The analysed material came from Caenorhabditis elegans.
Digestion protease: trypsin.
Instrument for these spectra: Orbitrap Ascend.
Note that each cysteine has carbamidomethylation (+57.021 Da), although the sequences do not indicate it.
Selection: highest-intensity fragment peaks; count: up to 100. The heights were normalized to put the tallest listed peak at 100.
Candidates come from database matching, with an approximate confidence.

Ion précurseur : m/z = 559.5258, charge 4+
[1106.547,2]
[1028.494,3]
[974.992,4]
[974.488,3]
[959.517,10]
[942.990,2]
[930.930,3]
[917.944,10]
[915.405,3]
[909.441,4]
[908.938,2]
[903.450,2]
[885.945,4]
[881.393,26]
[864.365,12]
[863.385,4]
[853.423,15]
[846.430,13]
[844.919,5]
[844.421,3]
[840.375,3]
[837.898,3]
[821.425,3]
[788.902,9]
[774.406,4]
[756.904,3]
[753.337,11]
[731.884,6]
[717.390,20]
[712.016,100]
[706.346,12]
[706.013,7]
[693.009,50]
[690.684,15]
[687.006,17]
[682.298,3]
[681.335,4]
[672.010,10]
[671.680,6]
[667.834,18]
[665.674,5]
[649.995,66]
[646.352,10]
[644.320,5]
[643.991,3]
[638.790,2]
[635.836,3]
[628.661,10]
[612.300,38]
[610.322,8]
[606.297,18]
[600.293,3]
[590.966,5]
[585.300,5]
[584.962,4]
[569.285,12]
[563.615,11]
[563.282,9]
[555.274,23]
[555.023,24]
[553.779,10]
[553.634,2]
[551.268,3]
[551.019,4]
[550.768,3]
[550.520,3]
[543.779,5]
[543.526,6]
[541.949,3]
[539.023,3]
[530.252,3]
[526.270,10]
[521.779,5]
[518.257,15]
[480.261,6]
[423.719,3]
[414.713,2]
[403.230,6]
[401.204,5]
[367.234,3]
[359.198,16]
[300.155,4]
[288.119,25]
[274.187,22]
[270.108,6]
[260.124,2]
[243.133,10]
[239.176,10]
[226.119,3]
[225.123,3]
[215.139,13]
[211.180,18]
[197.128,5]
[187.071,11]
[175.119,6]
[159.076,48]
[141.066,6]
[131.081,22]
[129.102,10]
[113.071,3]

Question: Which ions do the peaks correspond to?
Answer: 712.016 [y18(3+)], 649.995 [y16(3+)], 693.009 [y17(3+)], 159.076 [b2], 612.300 [y15(3+)], 288.119 [b3], 555.023 [parent-18(4+)], 555.274 [parent-17(4+)], 131.081 [a2], 274.187 [y2], 717.390 [y6], 667.834 [y11(2+)], 359.198 [y6(2+)], 518.257 [y4], 853.423 [y14(2+)], 215.139 [int(EL-28)], 846.430 [y7], 569.285 [y14(3+)], 187.071 [int(GE)], 917.944 [y15(2+)], 553.779 [y9(2+)], 243.133 [int(EL)], 646.352 [y5], 526.270 [y13(3+)], 959.517 [y8], 788.902 [y13(2+)], 610.322 [y10(2+)], 270.108 [b3-18], 175.119 [y1], 480.261 [y8(2+)], 731.884 [y12(2+)], 403.230 [y3], 141.066 [b2-18], 543.526 [parent-64(4+)], 844.919 [y14-17(2+)], 401.204 [b4], 521.779 [y9-64(2+)], 543.779 [parent-64(4+)+i], 885.945 [y15-64(2+)], 300.155 [int(GEL)], 974.992 [y16(2+)+i], 909.441 [y15-17(2+)], 635.836 [y11-64(2+)], 756.904 [y13-64(2+)], 844.421 [y14-18(2+)], 423.719 [y7(2+)], 821.425 [y14-64(2+)], 974.488 [y16(2+)], 225.123 [int(EL-18)], 1106.547 [y9], 908.938 [y15-18(2+)], 638.790 [b11(2+)], 260.124 [a3], 414.713 [y7-18(2+)]

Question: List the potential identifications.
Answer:
1) TGELEENKDIM[+15.9949]LEAKDEVR | almost certain, 99%

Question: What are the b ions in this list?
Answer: b2, b3, b4 and b11.

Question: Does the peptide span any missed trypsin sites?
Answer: 2 altogether: after K8 and K15.